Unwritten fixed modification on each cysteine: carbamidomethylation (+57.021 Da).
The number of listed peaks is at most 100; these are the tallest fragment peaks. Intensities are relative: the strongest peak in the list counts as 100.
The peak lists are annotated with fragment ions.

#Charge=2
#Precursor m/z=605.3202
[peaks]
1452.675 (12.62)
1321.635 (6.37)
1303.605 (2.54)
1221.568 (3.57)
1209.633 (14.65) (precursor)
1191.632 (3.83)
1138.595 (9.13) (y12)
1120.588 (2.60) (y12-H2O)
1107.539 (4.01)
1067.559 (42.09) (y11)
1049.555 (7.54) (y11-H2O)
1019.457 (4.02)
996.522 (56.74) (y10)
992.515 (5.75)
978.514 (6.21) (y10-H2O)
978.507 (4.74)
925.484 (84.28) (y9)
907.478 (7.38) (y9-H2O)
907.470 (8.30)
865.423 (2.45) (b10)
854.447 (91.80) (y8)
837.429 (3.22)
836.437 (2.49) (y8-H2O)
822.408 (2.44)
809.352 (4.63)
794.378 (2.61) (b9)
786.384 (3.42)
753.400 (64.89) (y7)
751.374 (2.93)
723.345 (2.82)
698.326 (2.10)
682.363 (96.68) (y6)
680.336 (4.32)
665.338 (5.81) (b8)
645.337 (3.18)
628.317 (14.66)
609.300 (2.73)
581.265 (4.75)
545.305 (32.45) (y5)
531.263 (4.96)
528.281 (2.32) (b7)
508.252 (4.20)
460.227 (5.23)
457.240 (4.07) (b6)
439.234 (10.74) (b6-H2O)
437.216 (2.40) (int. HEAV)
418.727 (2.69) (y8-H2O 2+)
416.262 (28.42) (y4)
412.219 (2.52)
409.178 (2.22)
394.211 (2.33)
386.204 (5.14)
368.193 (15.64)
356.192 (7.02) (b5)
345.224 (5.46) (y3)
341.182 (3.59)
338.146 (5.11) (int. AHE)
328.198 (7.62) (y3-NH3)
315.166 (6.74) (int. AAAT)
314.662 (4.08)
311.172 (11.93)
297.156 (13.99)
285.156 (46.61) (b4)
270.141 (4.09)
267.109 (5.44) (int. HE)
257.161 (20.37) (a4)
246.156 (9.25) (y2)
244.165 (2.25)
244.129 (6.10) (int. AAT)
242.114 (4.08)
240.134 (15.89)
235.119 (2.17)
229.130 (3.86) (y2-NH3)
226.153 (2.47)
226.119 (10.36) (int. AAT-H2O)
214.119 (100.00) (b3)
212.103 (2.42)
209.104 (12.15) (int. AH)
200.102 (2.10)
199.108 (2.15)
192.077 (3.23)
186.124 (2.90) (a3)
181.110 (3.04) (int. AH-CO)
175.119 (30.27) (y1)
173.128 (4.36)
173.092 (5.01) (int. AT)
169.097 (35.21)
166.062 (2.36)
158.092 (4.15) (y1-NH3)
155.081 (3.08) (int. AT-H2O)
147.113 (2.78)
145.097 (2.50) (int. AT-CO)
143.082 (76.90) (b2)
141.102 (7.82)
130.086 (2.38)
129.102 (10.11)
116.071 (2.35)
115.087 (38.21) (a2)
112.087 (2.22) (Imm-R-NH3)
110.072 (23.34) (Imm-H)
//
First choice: AAAAATAHEAVAR (99%)
Monoisotopic mass: 1208.6262 Da
Precursor error: -0.3 ppm
Cleavages seen: 12 of 12
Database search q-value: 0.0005
Order taken from the database: none

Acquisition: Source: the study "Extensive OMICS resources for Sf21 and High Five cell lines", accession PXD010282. The study's record names Spodoptera frugiperda and Trichoplusia ni. Recorded for this sample: strain: Sf21; material: cells; extract: tryptic peptides, high pH reversed-phase prefractionated; method: MaxQuant Andromeda peak list, HCD FTMS. The proteins underwent trypsin digestion. Peaks come from MaxQuant's processed lists, in which most multiply charged fragments are given as 1+.